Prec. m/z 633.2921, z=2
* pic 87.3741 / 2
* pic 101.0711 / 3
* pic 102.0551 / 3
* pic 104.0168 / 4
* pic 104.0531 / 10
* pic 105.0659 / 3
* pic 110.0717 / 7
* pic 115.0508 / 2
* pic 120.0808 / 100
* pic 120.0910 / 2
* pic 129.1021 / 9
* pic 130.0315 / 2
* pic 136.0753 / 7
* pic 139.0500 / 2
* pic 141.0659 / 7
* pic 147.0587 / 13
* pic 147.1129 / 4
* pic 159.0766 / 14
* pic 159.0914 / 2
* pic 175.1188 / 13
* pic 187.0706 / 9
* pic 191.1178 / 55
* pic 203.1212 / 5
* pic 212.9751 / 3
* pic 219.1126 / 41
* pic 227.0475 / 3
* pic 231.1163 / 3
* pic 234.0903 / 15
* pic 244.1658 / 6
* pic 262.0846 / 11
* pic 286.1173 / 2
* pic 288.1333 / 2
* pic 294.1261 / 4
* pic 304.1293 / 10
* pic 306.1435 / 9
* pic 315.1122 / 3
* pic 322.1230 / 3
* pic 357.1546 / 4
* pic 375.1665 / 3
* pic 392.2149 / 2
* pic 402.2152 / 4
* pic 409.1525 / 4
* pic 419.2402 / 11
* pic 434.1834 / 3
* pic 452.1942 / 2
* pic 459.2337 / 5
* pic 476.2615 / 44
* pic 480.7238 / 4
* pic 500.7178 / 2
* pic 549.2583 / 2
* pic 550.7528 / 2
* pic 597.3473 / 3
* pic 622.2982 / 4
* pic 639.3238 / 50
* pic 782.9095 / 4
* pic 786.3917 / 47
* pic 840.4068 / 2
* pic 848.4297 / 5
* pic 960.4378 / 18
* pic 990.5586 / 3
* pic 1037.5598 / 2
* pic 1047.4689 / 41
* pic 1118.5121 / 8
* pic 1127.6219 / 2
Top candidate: FASC[Propionamide]FYGPFR
Certainty: 0.99
Mods: propionamide on C4
Monoisotopic mass: 1264.5699 Da
Error: -0.2 ppm
Intensity explained: 78%
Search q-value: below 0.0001
Source protein: Delta-aminolevulinic acid dehydratase (ALAD, Q58DK5)
Position in protein: 200-209
Organism: Bos taurus
Annotated peaks: 120.0808 imm. F, 191.1178 a_2, 639.3238 y_5, 786.3917 y_6, 476.2615 y_4, 219.1126 b_2, 1047.4689 y_8, 960.4378 y_7, 234.0903 SC[Propionamide]-CO internal, 159.0766 AS internal, 175.1188 y_1, 419.2402 y_3, 262.0846 SC[Propionamide] internal, 306.1435 b_3, 1118.5121 y_9, 141.0659 AS-H2O internal, 136.0753 imm. Y, 459.2337 y_4-NH3, 294.1261 C[Propionamide]F-CO internal, 409.1525 SC[Propionamide]F internal, 402.2152 y_3-NH3, 480.7238 y_7²⁺, 622.2982 y_5-NH3, 322.1230 C[Propionamide]F internal, 288.1333 b_3-H2O, 550.7528 y_9-H2O²⁺

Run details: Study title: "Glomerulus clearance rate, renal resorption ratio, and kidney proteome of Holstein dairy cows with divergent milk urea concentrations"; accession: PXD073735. Biological source: Bos taurus. Sample conditions: strain: German Holstein; material: kidney cortex and medulla; medium: total mixed ration, 15% crude protein. Protease used: trypsin. Run on Q Exactive HF.